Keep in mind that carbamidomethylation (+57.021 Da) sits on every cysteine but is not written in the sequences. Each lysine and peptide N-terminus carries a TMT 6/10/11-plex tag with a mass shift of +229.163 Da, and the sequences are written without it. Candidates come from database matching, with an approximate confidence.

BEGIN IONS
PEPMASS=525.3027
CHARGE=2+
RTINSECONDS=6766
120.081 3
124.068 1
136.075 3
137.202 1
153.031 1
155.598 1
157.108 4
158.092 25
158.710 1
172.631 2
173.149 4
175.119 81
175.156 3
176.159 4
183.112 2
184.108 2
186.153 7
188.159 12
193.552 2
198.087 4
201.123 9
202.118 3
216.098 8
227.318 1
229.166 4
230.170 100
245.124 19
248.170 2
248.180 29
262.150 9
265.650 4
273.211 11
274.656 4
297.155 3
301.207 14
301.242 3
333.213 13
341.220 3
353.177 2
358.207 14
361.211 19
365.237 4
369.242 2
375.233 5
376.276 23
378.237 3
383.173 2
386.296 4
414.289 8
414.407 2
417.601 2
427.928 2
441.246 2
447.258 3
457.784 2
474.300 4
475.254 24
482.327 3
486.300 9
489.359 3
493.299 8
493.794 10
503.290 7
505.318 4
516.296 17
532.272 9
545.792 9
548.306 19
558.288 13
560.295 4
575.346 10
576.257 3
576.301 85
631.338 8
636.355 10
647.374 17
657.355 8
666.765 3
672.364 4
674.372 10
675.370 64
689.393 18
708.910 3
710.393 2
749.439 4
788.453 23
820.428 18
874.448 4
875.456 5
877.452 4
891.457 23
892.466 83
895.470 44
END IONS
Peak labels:
175.119,y(1)
262.150,y(2)
375.233,y(3)
474.300,y(4)
575.346,y(5)
689.393,y(6)
361.211,b(1)
475.254,b(2)
576.301,b(3)
675.370,b(4)
788.453,b(5)
157.108,y(1)-H2O
158.092,y(1)-NH3
245.124,y(2)-NH3
358.207,y(3)-NH3
672.364,y(6)-NH3
558.288,b(3)-H2O
657.355,b(4)-H2O
333.213,a(1)
447.258,a(2)
548.306,a(3)
647.374,a(4)
516.296,precursor-H2O^2
183.112,internal TV-H2O
198.087,internal NT-H2O
201.123,internal TV
216.098,internal NT
230.170,whole tag
Putative IDs:
1. MNTVLSR [very strong, 99%]
Formula: C41[13C]4H81N12[15N]O13S
Precursor error: +0.6 ppm
Bonds covered: 6 of 6
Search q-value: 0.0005

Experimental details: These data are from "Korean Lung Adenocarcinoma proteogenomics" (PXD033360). The sample under study is from Homo sapiens. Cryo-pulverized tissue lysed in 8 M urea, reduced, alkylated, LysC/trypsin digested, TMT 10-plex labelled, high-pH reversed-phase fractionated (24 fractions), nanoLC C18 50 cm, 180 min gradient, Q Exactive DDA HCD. Experimental condition: material: lung tissue; clinical group: never-smoker lung adenocarcinoma without EGFR or ALK alteration; extract: tryptic peptides, high-pH reversed-phase fraction, global proteome; fraction: 8. Digestion enzyme: trypsin. MS/MS on Q Exactive, fragmentation by HCD.